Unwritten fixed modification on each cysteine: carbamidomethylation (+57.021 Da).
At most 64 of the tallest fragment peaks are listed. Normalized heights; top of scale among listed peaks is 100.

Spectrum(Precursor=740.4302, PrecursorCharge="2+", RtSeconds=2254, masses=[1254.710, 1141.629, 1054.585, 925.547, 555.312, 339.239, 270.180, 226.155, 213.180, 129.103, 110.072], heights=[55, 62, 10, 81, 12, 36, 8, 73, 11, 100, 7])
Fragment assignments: [(226.155, "b2"), (339.239, "b3"), (555.312, "b5"), (925.547, "y8"), (1054.585, "y9"), (1141.629, "y10"), (1254.710, "y11")]
Call: PKISEPLTQTLPR (prob. 90%)
Modifications: none
Molecular formula: C66H114N18O20
Monoisotopic mass: 1478.8457 Da
Precursor error: +0.1 ppm
Explained intensity: 72%
Bonds covered: 4 of 12
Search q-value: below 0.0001
Neutral mass: 1478.846 Da

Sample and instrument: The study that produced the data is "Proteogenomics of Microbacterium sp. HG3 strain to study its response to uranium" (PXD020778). Taxonomy: Microbacterium sp. Recorded for this sample: strain: HG3. Digestion protease: trypsin. Data acquired on Q Exactive HF.